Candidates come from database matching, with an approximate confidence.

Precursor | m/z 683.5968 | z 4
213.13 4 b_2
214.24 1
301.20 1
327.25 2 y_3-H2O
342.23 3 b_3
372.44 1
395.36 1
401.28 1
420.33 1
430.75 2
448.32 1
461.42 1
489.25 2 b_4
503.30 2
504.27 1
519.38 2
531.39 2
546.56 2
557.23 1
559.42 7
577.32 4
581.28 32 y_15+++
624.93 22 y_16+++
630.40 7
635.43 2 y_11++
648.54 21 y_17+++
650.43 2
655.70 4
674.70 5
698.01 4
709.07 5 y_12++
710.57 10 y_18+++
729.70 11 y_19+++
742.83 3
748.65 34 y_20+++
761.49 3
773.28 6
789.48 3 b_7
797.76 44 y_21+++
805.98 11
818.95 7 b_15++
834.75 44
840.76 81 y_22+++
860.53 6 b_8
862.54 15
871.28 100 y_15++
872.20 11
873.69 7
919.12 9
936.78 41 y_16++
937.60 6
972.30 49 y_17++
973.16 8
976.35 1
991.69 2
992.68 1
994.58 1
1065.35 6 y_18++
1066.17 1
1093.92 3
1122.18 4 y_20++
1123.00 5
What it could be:
1) IVEFGGWAMPVQFSSIKEEHNAVR | firm
Molecular formula: C124H187N33O35S; Mass error: -0.3 ppm; Matched intensity: 72%; Bond coverage: 11 of 23; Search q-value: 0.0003; Source protein: Aminomethyltransferase (gcvT, A6QH81); Order taken from the database: I1-V2, P10-Q12, I16-R24

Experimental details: Source species: Staphylococcus aureus subsp. aureus str. Newman. The sample: strain: Newman; material: cells; medium: chemically defined medium without methionine; treatment: methionine addition after methionine deprivation; dose: 10 mM methionine. The protease used was trypsin. Fragments were measured at unit resolution, so match them within 0.5 m/z.